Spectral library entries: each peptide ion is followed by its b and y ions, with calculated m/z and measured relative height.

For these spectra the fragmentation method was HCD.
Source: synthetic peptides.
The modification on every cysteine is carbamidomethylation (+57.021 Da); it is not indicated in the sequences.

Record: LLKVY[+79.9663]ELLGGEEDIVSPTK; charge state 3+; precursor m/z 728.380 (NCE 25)
m/z 147.113 | rel 5 | ann y1
m/z 227.175 | rel 18 | ann b2
m/z 345.213 | rel 32 | ann y3
m/z 432.245 | rel 53 | ann y4
m/z 470.251 | rel 10 | ann b7 2+
m/z 531.314 | rel 32 | ann y5
m/z 622.822 | rel 10 | ann y12 2+
m/z 644.398 | rel 7 | ann y6
m/z 648.336 | rel 8 | ann b11 2+
m/z 759.425 | rel 36 | ann y7
m/z 770.371 | rel 43 | ann b13 2+
m/z 826.411 | rel 29 | ann b6
m/z 888.467 | rel 39 | ann y8
m/z 939.495 | rel 89 | ann b7
m/z 1017.510 | rel 8 | ann y9
m/z 1052.579 | rel 40 | ann b8
m/z 1074.531 | rel 35 | ann y10
m/z 1109.601 | rel 9 | ann b9
m/z 1131.553 | rel 100 | ann y11

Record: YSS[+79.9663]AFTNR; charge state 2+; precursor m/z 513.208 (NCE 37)
m/z 175.119 | rel 34 | ann y1
m/z 251.103 | rel 14 | ann b2
m/z 269.143 | rel 13 | ann y4 2+
m/z 289.162 | rel 18 | ann y2
m/z 390.210 | rel 96 | ann y3
m/z 418.101 | rel 3 | ann b3
m/z 537.278 | rel 100 | ann y4
m/z 608.315 | rel 59 | ann y5
m/z 862.345 | rel 1 | ann y7

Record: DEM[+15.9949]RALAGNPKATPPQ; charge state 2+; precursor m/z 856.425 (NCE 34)
m/z 147.076 | rel 4 | ann y1
m/z 244.129 | rel 36 | ann y2
m/z 341.182 | rel 100 | ann y3
m/z 442.230 | rel 5 | ann y4
m/z 635.814 | rel 2 | ann b12 2+
m/z 686.338 | rel 2 | ann b13 2+
m/z 738.414 | rel 1 | ann y7
m/z 803.372 | rel 1 | ann b7
m/z 974.436 | rel 5 | ann b9
m/z 1270.621 | rel 2 | ann b12
m/z 1371.669 | rel 5 | ann b13

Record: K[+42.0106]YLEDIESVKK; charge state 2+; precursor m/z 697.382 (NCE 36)
m/z 147.113 | rel 22 | ann y1
m/z 275.208 | rel 57 | ann y2
m/z 334.176 | rel 98 | ann b2
m/z 374.276 | rel 15 | ann y3
m/z 447.260 | rel 44 | ann b3
m/z 461.308 | rel 44 | ann y4
m/z 590.351 | rel 28 | ann y5
m/z 691.330 | rel 5 | ann b5
m/z 703.435 | rel 33 | ann y6
m/z 818.462 | rel 35 | ann y7
m/z 947.504 | rel 61 | ann y8
m/z 1060.589 | rel 100 | ann y9
m/z 1223.652 | rel 40 | ann y10

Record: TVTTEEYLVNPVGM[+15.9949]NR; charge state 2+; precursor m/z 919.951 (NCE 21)
m/z 175.119 | rel 1 | ann y1
m/z 201.123 | rel 3 | ann b2
m/z 289.162 | rel 4 | ann y2
m/z 302.171 | rel 2 | ann b3
m/z 403.219 | rel 1 | ann b4
m/z 436.197 | rel 2 | ann y3
m/z 493.219 | rel 22 | ann y4
m/z 532.261 | rel 4 | ann b5
m/z 592.287 | rel 2 | ann y5
m/z 661.304 | rel 8 | ann b6
m/z 689.340 | rel 60 | ann y6
m/z 769.369 | rel 3 | ann y13 2+
m/z 803.383 | rel 100 | ann y7
m/z 819.893 | rel 11 | ann y14 2+
m/z 824.367 | rel 12 | ann b7
m/z 902.451 | rel 42 | ann y8
m/z 937.451 | rel 19 | ann b8
m/z 1015.535 | rel 25 | ann y9
m/z 1036.520 | rel 26 | ann b9
m/z 1150.563 | rel 11 | ann b10
m/z 1178.599 | rel 20 | ann y10
m/z 1247.615 | rel 1 | ann b11
m/z 1307.641 | rel 14 | ann y11
m/z 1346.684 | rel 4 | ann b12
m/z 1436.684 | rel 5 | ann y12
m/z 1537.732 | rel 3 | ann y13
m/z 1550.741 | rel 1 | ann b14
m/z 1638.779 | rel 3 | ann y14
m/z 1664.784 | rel 1 | ann b15

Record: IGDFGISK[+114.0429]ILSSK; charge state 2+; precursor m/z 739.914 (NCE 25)
m/z 147.113 | rel 13 | ann y1
m/z 171.113 | rel 5 | ann b2
m/z 234.145 | rel 17 | ann y2
m/z 286.140 | rel 37 | ann b3
m/z 321.177 | rel 55 | ann y3
m/z 433.208 | rel 12 | ann b4
m/z 434.261 | rel 30 | ann y4
m/z 490.230 | rel 33 | ann b5
m/z 523.814 | rel 4 | ann y9 2+
m/z 547.345 | rel 18 | ann y5
m/z 597.348 | rel 48 | ann y10 2+
m/z 603.314 | rel 27 | ann b6
m/z 654.862 | rel 42 | ann y11 2+
m/z 683.372 | rel 73 | ann y12 2+
m/z 690.346 | rel 8 | ann b7
m/z 789.483 | rel 17 | ann y6
m/z 876.515 | rel 100 | ann y7
m/z 932.484 | rel 14 | ann b8
m/z 989.599 | rel 25 | ann y8
m/z 1045.568 | rel 27 | ann b9
m/z 1046.620 | rel 79 | ann y9
m/z 1158.652 | rel 43 | ann b10
m/z 1193.689 | rel 11 | ann y10
m/z 1245.684 | rel 11 | ann b11
m/z 1308.716 | rel 8 | ann y11
m/z 1332.716 | rel 6 | ann b12
m/z 1365.737 | rel 9 | ann y12